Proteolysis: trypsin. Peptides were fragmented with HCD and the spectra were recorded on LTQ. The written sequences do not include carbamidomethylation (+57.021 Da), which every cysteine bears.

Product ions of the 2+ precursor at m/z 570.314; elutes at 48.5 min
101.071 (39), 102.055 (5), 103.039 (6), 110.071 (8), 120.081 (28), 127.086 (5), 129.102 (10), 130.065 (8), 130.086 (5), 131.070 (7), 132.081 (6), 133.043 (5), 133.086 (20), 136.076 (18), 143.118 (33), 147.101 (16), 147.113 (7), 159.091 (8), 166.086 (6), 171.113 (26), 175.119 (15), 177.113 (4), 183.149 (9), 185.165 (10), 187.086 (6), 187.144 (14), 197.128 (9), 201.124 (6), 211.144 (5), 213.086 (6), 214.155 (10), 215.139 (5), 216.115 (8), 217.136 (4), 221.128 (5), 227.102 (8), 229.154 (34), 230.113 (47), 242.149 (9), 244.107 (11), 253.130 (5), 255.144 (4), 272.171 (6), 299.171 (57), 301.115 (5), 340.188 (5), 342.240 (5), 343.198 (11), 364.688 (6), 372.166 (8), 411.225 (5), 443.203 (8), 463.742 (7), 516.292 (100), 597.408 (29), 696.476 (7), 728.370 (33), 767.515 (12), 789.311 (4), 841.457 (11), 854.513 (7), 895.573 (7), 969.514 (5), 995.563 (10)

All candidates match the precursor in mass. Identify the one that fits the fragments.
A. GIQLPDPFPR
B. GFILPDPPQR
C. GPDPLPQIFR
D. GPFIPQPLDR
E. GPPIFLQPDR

A
b and y ions matched in the spectrum: 9 for A, 1 for B, 1 for C, 1 for D and 1 for E.

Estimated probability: 0.99
Fragment annotation: y(4) (516.29), b(3) (299.17), Imm-Q (101.07), y(6) (728.37), a(2) (143.12), Imm-F (120.08), b(2) (171.11), y(1) (175.12), y(7) (841.46), y(6)++ (364.69), y(2) (272.17), y(8) (969.51), y(2)-NH3 (255.14)